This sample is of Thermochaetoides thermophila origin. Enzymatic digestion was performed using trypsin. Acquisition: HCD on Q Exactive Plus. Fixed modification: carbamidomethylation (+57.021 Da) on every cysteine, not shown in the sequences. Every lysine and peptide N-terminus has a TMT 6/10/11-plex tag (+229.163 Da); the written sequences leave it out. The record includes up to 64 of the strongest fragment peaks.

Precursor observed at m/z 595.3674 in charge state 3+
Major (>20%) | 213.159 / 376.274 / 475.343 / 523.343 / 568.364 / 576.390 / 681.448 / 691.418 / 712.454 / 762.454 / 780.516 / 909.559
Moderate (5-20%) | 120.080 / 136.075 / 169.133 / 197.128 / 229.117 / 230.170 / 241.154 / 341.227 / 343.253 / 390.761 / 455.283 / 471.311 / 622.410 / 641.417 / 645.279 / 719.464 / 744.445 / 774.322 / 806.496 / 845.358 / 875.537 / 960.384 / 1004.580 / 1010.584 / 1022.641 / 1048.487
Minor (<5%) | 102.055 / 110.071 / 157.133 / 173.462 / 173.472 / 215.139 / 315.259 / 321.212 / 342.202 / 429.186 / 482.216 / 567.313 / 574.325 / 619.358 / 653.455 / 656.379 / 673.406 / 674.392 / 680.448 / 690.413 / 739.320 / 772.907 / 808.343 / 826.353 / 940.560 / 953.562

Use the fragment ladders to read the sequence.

Given a precursor m/z of 595.3674 and a charge of 3+, the neutral mass equals 1783.080 Da.

y ions: C-terminus first, starting mass water plus a proton (19.018):
y1 376.274: +357.256 = K(+229.16)
y2 475.343: +99.069 = V
y3 576.390: +101.047 = T
y4 691.418: +115.028 = perhaps D
y5 762.454: +71.036 = A
y6 875.537: +113.083 = L/I
y7 1004.580: +129.043 = E
Last y ion to MH+: 779.51 = a gap that this step does not resolve

b series from the N-terminal end, starting value H+ (1.007):
b1 343.253: +342.246 = L/I with the terminal +229.16
b? 568.364: +225.111 = perhaps P + Q (order unknown)
b? 681.448: +113.084 = L/I
b? 780.516: +99.068 = V
b? 909.559: +129.043 = E
b? 1022.641: +113.082 = L/I

The steps fix L[225.111]LVELA[115.028]TVK, where a mass stands for residues that they leave open. Any L could be I.

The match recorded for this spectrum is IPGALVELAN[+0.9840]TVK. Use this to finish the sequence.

225.111: PGA, 225.111 by calculation
115.028: N[+0.9840], 115.027 by calculation
The peptide's calculated mass is 1783.086 Da.

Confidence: 0.99
Marked peaks: y1 +K (376.274) | y2 +V (475.343) | y3 +T (576.390) | y4 +N[+0.9840] (691.418) | y5 +A (762.454) | y6 +L (875.537) | y7 +E (1004.580) | b1 +I (343.253) | b4 +PGA (568.364) | b5 +L (681.448) | b6 +V (780.516) | b7 +E (909.559) | b8 +L (1022.641) | y4-H2O (673.406) | y4-NH3 (674.392) | y5-H2O (744.445) | a1 (315.259) | a5 (653.455) | internal-LV (213.159) | internal-VE (229.117) | internal-LVE (342.202) | internal-LVEL (455.283) | internal-PGALVE (567.313) | imm. E (102.055) | whole tag (230.170)